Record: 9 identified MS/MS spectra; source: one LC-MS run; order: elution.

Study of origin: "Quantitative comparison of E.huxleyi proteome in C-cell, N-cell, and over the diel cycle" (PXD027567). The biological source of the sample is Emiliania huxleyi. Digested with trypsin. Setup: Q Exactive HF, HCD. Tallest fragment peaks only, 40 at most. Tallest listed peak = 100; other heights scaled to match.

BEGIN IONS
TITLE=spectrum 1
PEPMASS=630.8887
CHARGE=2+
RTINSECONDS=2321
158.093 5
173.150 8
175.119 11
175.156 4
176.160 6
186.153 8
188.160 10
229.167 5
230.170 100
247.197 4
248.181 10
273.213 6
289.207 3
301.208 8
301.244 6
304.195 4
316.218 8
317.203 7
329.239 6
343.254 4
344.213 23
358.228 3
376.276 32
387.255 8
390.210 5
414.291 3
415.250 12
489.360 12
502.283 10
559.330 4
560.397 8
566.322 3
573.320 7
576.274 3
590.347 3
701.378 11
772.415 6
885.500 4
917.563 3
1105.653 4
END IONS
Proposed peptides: {"[TMT6plex]-NASAQALK[TMT6plex]": 0.99}
Ion assignments: 376.276 [y1], 489.360 [y2], 560.397 [y3], 917.563 [y7], 344.213 [b1], 415.250 [b2], 502.283 [b3], 573.320 [b4], 701.378 [b5], 772.415 [b6], 885.500 [b7], 316.218 [a1], 387.255 [a2], 230.170 [tag ion]

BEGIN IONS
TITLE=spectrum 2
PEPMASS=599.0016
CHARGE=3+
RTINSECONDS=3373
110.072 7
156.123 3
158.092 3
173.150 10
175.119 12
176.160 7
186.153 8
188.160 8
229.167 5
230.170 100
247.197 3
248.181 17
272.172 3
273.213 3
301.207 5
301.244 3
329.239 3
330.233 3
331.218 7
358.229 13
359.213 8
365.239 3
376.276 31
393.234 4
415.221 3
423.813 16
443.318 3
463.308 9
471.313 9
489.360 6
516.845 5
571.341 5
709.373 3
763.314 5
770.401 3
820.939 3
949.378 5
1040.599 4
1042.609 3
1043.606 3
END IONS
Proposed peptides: {"[TMT6plex]-EC[Carbamidomethyl]EDADK[TMT6plex]LK[TMT6plex]": 0.99}
Ion assignments: 376.276 [y1], 489.360 [y2], 423.813 [y3^2], 516.845 [y5^2], 359.213 [b1], 763.314 [b4], 949.378 [b6], 331.218 [a1], 230.170 [tag ion]

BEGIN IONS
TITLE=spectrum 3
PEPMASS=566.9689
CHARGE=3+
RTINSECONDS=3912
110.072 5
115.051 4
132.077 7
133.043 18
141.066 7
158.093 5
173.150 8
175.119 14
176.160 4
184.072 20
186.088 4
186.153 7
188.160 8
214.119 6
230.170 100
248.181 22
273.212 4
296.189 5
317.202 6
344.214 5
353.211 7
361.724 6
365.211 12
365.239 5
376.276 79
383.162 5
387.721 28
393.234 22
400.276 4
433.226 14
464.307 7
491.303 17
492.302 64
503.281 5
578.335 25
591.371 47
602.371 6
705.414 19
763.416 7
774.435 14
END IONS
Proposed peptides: {"[TMT6plex]-YVVNC[Carbamidomethyl]AGGASDK[TMT6plex]": 0.99}
Ion assignments: 376.276 [y1], 491.303 [y2], 578.335 [y3], 763.416 [y6], 393.234 [b1], 492.302 [b2], 591.371 [b3], 705.414 [b4], 365.239 [a1], 464.307 [a2], 115.051 [int. GG], 186.088 [int. AGG], 214.119 [int. VN], 133.043 [immonium C(cam)], 230.170 [tag ion]

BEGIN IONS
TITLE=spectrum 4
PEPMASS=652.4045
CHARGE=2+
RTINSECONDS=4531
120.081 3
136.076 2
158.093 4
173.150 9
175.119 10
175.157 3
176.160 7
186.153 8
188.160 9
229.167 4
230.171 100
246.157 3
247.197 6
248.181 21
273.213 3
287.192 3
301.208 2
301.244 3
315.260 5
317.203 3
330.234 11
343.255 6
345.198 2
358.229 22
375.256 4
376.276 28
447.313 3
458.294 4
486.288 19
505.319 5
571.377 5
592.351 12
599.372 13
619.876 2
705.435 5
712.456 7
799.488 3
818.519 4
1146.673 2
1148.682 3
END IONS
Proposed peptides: {"[TMT6plex]-QQLLSEK[TMT6plex]": 0.99}
Ion assignments: 376.276 [y1], 505.319 [y2], 592.351 [y3], 705.435 [y4], 818.519 [y5], 358.229 [b1], 486.288 [b2], 599.372 [b3], 712.456 [b4], 799.488 [b5], 330.234 [a1], 458.294 [a2], 571.377 [a3], 230.171 [tag ion]

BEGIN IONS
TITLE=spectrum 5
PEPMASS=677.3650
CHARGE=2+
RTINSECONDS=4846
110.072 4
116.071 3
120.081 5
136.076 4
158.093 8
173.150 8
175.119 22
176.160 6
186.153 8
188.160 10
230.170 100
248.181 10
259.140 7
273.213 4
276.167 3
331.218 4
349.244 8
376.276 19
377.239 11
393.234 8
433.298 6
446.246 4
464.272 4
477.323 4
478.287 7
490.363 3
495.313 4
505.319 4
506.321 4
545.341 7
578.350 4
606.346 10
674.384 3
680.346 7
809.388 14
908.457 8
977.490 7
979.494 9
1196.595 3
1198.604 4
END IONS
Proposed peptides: {"[TMT6plex]-FSSEEVAVTR": 0.99}
Ion assignments: 175.119 [y1], 276.167 [y2], 545.341 [y5], 674.384 [y6], 977.490 [y9], 377.239 [b1], 464.272 [b2], 680.346 [b4], 809.388 [b5], 908.457 [b6], 979.494 [b7], 158.093 [y1-NH3], 259.140 [y2-NH3], 349.244 [a1], 120.081 [immonium F], 230.170 [tag ion]

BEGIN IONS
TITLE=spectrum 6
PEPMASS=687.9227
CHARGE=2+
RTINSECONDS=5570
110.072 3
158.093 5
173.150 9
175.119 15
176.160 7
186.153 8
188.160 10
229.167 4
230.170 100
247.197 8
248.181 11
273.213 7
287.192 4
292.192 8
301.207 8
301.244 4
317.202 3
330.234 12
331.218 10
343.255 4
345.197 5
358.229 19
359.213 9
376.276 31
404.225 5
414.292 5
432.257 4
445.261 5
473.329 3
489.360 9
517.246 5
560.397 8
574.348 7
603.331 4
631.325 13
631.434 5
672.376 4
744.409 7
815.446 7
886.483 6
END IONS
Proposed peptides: {"[TMT6plex]-QSGELAALK[TMT6plex]": 0.99}
Ion assignments: 376.276 [y1], 489.360 [y2], 560.397 [y3], 631.434 [y4], 358.229 [b1], 445.261 [b2], 631.325 [b4], 744.409 [b5], 815.446 [b6], 886.483 [b7], 330.234 [a1], 603.331 [a4], 230.170 [tag ion]

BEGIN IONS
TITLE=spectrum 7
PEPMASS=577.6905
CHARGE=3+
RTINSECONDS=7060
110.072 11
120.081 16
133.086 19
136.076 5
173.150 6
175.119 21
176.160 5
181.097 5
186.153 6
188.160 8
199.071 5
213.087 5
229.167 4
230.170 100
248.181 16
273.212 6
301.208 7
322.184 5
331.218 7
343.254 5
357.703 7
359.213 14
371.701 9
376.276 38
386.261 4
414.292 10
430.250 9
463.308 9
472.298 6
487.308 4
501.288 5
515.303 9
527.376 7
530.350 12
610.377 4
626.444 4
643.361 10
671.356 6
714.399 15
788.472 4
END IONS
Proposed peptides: {"[TMT6plex]-EAASTAAAALLK[TMT6plex]R": 0.90}
Ion assignments: 175.119 [y1], 359.213 [b1], 430.250 [b2], 501.288 [b3], 671.356 [b5-H2O], 331.218 [a1], 230.170 [tag ion]

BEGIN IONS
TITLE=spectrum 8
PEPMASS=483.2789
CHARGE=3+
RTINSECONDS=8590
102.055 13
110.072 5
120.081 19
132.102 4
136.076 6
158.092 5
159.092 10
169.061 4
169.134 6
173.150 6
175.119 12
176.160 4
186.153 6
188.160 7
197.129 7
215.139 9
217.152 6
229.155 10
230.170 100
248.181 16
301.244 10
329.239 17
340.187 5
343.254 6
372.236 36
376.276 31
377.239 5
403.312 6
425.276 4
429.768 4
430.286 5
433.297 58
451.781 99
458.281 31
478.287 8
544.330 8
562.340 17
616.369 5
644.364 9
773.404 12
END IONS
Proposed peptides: {"[TMT6plex]-VEWELEGK[TMT6plex]": 0.99}
Ion assignments: 376.276 [y1], 433.297 [y2], 217.152 [y2^2], 562.340 [y3], 329.239 [b1], 458.281 [b2], 644.364 [b3], 773.404 [b4], 544.330 [y3-H2O], 301.244 [a1], 430.286 [a2], 616.369 [a3], 102.055 [immonium E], 159.092 [immonium W], 230.170 [tag ion]

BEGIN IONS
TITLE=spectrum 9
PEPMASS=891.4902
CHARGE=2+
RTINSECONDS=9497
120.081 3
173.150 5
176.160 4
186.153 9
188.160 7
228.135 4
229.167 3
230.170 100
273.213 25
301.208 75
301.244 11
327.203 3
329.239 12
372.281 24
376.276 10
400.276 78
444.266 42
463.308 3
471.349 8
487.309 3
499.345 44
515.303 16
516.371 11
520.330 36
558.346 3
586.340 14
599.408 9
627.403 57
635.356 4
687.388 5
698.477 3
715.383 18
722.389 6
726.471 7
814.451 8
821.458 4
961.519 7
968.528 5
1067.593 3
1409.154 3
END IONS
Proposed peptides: {"[TMT6plex]-VDAAEVFVSDGSK[TMT6plex]": 0.99}
Ion assignments: 376.276 [y1], 463.308 [y2], 520.330 [y3], 635.356 [y4], 722.389 [y5], 821.458 [y6], 968.528 [y7], 1067.593 [y8], 329.239 [b1], 444.266 [b2], 515.303 [b3], 586.340 [b4], 715.383 [b5], 814.451 [b6], 961.519 [b7], 301.244 [a1], 487.309 [a3], 558.346 [a4], 687.388 [a5], 120.081 [immonium F], 230.170 [tag ion]